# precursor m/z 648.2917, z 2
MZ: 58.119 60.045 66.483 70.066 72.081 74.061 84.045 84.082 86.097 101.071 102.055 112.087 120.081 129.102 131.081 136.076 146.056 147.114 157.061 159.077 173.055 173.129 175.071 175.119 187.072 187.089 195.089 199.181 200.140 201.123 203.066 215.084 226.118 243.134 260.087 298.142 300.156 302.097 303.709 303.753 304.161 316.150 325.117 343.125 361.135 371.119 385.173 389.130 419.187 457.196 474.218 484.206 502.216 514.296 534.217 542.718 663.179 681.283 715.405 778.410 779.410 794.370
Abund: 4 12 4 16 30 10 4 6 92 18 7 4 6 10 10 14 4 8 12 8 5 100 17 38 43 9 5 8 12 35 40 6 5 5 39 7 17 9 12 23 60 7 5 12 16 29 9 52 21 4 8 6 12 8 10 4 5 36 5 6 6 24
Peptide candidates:
1. SDGEIIFDDER (confidence 0.99)
Precursor mass error: +0.9 ppm
Explained intensity: 59%
Bonds covered: 9 of 10
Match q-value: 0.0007
From protein: ABC transporter ATP-binding protein (FTRO_0070210, A0A3F3HC81)
Residues: 56-66
Taxon: Fructobacillus tropaeoli
Observed mass: 1294.569 Da
Peptide ends: one end was not made by the enzyme
Order not fixed by the main ion series: S1-D2
Assigned peaks:
ion	m/z
a1	60.045
Imm-E-H2O	84.045
Imm-L/I	86.097
Imm-E	102.055
Imm-R-NH3	112.087
Imm-F	120.081
internal-GE-CO	159.077
internal-DG	173.055
a2	175.071
y1	175.119
internal-GE	187.072
b2	203.066
internal-EI	243.134
b3	260.087
internal-GEI	300.156
internal-DGE	302.097
y2	304.161
a4	361.135
b4-H2O	371.119
b4	389.130
y3	419.187
a5	474.218
b5-H2O	484.206
b5	502.216
y4	534.217
y5	681.283
y6	794.370

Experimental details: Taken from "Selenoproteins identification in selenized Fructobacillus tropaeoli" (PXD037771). The origin of the sample is Fructobacillus tropaeoli. Sample conditions: strain: CRL 2034; material: cell-free extract; medium: MRSf; time: 24 h growth; extract: size-exclusion chromatography selenium peak fraction, trypsin digest. Peptides were generated by digestion with trypsin. Acquired on Q Exactive HF with HCD.